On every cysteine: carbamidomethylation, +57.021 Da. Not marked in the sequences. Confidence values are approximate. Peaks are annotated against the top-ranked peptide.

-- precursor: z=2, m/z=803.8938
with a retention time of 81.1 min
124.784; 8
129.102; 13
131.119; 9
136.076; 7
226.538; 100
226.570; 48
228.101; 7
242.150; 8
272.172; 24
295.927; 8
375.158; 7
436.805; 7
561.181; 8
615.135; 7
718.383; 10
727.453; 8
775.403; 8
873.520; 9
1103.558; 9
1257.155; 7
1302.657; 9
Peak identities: y(2) at 272.172 | y(7) at 873.520 | y(9) at 1103.558 | b(2) at 242.150
ID: IQDM[+15.9949]DDFLEVIPR
Certainty: fairly confident
Alternatives: n/a
PTMs: oxidation on M4
Elemental formula: C70H111N17O24S
Error: +1.4 ppm
Intensity explained: 15%
Backbone bonds with an ion: 4 of 12
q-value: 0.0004
Order taken from the database: I1-Q2, D3-M4, F7-I11, P12-R13

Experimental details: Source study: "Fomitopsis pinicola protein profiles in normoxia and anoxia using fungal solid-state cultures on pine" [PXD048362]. The sample under study is from Fomitopsis pinicola. enzyme=trypsin. Acquired on Orbitrap Exploris 480.